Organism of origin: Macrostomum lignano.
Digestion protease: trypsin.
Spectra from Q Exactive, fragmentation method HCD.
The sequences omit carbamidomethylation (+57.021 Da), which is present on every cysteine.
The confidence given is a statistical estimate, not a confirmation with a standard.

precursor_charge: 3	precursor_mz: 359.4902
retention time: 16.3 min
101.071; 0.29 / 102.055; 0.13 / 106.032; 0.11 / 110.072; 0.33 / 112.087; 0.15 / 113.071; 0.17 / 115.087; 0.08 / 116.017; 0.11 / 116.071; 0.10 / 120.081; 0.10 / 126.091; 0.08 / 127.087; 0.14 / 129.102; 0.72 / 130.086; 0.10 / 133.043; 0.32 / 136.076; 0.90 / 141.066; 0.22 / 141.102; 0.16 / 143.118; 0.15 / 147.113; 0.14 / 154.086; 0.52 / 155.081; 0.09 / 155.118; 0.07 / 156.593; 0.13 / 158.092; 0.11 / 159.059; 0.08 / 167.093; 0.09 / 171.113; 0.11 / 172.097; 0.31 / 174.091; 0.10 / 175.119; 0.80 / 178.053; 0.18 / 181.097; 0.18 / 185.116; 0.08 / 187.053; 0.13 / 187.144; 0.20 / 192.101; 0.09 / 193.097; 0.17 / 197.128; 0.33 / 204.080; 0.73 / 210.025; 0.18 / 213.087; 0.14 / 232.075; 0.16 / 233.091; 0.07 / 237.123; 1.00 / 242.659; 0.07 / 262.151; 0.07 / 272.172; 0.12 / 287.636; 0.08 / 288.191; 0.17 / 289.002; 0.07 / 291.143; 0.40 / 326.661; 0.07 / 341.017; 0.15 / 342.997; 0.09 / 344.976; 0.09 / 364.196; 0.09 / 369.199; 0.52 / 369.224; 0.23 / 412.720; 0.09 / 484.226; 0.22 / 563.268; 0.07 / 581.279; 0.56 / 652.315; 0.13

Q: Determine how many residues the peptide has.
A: A total of 9 residues.

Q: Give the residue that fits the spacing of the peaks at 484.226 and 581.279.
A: gap=97.053; residue=proline (P); residue mass=97.053

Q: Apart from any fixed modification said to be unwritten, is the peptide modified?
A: Modifications to report: none.

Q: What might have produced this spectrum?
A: {"TYCAPDGHR": "99%"}

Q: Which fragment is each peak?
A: immonium H = 110.072; immonium R-NH3 = 112.087; immonium C(cam) = 133.043; immonium Y = 136.076; y2(2+) = 156.593; y1-NH3 = 158.092; y1 = 175.119; a2 = 237.123; y5(2+) = 291.143; y6(2+) = 326.661; y3 = 369.199; y4 = 484.226; y5-H2O = 563.268; y5 = 581.279; y6 = 652.315

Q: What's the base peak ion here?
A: The ion at m/z 237.123 is a2, corresponding to the first 2 residues (TY), charge 1+, minus CO.

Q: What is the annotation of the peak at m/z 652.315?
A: Identity of m/z 652.315: y6 - the last 6 residues (APDGHR), charge 1+.

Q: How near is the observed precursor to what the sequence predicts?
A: The computed m/z is 359.4908; the error is therefore -1.6 ppm.

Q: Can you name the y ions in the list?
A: y1, y2, y3, y4, y5 and y6.